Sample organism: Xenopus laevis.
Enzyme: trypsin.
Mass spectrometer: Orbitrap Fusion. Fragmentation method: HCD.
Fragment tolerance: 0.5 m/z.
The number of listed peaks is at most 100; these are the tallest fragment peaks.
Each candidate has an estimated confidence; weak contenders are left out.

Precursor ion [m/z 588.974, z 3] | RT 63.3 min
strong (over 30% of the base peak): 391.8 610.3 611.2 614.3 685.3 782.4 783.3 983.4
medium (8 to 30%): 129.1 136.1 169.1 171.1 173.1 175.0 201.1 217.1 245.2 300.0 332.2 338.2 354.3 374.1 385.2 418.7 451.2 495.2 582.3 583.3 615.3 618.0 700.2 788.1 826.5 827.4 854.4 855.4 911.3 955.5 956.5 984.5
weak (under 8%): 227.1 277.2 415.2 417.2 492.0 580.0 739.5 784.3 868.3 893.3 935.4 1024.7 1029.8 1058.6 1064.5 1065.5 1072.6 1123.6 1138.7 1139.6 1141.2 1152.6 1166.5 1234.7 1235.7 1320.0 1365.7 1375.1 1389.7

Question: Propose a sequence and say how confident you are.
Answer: DIRPGAPFEPAYIYR (very strong)

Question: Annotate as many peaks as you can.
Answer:
y1: 175.0
y2: 338.2
y3: 451.2
y4: 614.3
y5: 685.3
y6: 782.4
y6²⁺: 391.8
y7: 911.3
y8: 1058.6
b3: 385.2
b6: 610.3
b7²⁺: 354.3
b8: 854.4
b9: 983.4
y7-H2O: 893.3
b8-H2O²⁺: 418.7
a2: 201.1
a6: 582.3
immonium Y: 136.1
b6 isotope: 611.2
y4 isotope: 615.3
y6 isotope: 783.3
b8 isotope: 855.4
b9 isotope: 984.5